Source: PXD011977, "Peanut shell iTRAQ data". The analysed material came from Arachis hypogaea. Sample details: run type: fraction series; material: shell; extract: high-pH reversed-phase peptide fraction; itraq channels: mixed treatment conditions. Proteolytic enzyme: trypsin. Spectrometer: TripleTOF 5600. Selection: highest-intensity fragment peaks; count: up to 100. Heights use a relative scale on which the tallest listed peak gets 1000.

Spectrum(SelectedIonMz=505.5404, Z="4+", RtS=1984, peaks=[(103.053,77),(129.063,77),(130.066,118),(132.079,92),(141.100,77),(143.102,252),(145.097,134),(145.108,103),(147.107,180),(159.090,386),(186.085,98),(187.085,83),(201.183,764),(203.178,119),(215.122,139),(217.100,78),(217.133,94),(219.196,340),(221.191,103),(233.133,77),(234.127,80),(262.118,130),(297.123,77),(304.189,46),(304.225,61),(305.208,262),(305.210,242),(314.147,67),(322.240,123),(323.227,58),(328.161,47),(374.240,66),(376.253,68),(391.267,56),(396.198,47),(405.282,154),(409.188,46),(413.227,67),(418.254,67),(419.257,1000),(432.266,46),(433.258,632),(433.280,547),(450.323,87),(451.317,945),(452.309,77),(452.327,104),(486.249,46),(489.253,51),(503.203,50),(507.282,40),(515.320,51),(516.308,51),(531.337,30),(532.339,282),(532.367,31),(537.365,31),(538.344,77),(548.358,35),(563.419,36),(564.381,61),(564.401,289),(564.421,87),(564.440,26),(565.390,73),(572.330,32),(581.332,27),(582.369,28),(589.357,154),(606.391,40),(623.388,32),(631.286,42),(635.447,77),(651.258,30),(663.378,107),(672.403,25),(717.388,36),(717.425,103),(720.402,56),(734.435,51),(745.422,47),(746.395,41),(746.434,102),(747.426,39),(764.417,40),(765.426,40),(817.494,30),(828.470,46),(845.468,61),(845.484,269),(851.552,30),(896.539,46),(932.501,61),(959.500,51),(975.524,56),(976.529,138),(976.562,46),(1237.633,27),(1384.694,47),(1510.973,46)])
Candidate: (itraq8)-QVGQQMFNFAIK(itraq8) (secure)
Formula: C78[13C]14H147N23[15N]2O23S; Theoretical neutral mass: 2018.1233 Da; Precursor error: +4.6 ppm; Matched intensity: 25%; Bonds covered: 10 of 11; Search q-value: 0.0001; From protein: Transmembrane protein (Ahy_A03g010258, A0A445DLS6); Taxon: Arachis hypogaea; Observed mass: 2018.132 Da; Stretches of unproven order: Q1-V2
Identified fragments:
mz,ion
305.210,tag ion
314.147,GQQ internal
405.282,a1
409.188,FNF internal
451.317,y1
515.320,b2-NH3
532.339,b2
564.401,y2
572.330,b3-NH3
589.357,b3
635.447,y3
717.425,b4
845.484,b5
896.539,y5
959.500,b6-NH3
976.529,b6
1237.633,b8
1384.694,b9